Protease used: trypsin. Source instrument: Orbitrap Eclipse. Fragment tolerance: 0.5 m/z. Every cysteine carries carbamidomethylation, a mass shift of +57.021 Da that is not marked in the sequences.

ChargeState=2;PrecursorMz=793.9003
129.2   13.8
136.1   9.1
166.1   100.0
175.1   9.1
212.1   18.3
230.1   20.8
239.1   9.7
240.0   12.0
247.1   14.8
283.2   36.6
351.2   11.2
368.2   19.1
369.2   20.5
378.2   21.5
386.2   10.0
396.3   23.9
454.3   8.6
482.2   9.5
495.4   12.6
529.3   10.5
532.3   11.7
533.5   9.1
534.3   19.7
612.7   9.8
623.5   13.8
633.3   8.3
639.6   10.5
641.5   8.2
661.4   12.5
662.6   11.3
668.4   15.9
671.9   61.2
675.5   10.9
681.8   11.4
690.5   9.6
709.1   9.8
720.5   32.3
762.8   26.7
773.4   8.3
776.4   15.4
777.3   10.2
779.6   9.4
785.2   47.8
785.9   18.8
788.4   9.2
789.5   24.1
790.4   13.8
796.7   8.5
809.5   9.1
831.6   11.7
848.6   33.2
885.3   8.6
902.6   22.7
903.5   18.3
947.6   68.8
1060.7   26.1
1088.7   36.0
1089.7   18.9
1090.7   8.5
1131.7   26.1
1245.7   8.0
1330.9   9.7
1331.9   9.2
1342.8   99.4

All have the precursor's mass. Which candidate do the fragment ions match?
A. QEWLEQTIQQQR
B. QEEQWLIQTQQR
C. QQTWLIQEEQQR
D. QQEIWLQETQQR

D, namely QQEIWLQETQQR.

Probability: 99%
Peaks accounted for: 175.1 = y1; 532.3 = y4; 661.4 = y5; 789.5 = y6; 902.6 = y7; 1088.7 = y8; 1330.9 = y10; 386.2 = b3; 239.1 = b2-H2O; 240.0 = b2-NH3; 368.2 = b3-H2O; 369.2 = b3-NH3; 482.2 = b4-NH3; 668.4 = b5-NH3; 785.2 = prec-H2O++; 790.4 = y6 isotope; 1089.7 = y8 isotope; 1331.9 = y10 isotope